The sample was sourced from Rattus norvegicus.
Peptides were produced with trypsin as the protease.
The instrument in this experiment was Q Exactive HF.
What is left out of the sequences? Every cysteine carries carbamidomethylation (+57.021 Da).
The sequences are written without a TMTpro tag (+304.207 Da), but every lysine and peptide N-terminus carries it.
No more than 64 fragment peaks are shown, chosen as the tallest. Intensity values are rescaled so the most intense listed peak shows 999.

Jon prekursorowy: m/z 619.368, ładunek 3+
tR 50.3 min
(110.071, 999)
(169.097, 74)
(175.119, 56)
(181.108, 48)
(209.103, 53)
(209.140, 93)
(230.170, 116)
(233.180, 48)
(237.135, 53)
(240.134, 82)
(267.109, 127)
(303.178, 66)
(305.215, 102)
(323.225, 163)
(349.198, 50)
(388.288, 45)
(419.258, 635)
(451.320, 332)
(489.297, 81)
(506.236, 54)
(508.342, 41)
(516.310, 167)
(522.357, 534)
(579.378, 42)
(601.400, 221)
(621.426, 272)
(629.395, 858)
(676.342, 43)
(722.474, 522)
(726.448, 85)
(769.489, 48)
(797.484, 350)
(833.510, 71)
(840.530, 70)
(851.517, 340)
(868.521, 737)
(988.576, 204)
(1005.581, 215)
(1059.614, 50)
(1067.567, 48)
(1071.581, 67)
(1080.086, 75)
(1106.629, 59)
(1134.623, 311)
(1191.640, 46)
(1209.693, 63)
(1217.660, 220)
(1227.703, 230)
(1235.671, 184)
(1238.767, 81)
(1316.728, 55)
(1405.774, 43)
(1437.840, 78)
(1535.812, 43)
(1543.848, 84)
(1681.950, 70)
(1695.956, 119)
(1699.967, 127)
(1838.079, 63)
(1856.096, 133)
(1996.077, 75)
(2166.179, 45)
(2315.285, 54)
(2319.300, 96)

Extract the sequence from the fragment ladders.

Charge 3+ and m/z 619.368 put the neutral mass of the precursor at 1855.082 Da.

The y ladder begins at 19.018 (water plus a proton) and is read from the C-terminus:
y1 451.320: +432.302 = K(+304.21)
y2 522.357: +71.037 = A
y3 621.426: +99.069 = V
y4 722.474: +101.048 = T
y5 851.517: +129.043 = E
y6 988.576: +137.059 = H
y7 1059.614: +71.038 = A
y9 1227.703: +168.089 = maybe A + P; order not shown
y11 1437.840: +210.137 = maybe L/I + P; order not shown
MH+ - last y ion: 418.25 = N with the terminal +304.21

b ions: N-terminus first, starting mass one proton (1.007):
b1 419.258: +418.251 = N with the terminal +304.21
b2 516.310: +97.052 = P
b3 629.395: +113.085 = L/I
b4 726.448: +97.053 = P
b5 797.484: +71.036 = A
b6 868.521: +71.037 = A
b7 1005.581: +137.060 = H
b8 1134.623: +129.042 = E
b9 1235.671: +101.048 = T
b11 1405.774: +170.103 = maybe A + V, or G + L/I; order not shown
Last b ion to MH+ minus water: 432.30 = K(+304.21)

The sequence assigned to this spectrum is NPLPAAHETVAK, and its computed mass is 1855.081 Da. Note that the steps do not separate L from I.

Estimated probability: 99%
Fragment ions: 451.320 = y1; 522.357 = y2; 621.426 = y3; 722.474 = y4; 851.517 = y5; 988.576 = y6; 1059.614 = y7; 1227.703 = y9; 1437.840 = y11; 419.258 = b1; 516.310 = b2; 629.395 = b3; 726.448 = b4; 797.484 = b5; 868.521 = b6; 1005.581 = b7; 1134.623 = b8; 1235.671 = b9; 1405.774 = b11; 833.510 = y5-H2O; 1209.693 = y9-H2O; 1217.660 = b9-H2O; 1316.728 = b10-H2O; 601.400 = a3; 769.489 = a5; 840.530 = a6; 1106.629 = a8; 1856.096 = prec; 169.097 = int(PA); 181.108 = int(AH-CO); 209.103 = int(AH); 240.134 = int(PAA); 267.109 = int(HE); 506.236 = int(PAAHE); 110.071 = imm H; 305.215 = intact tag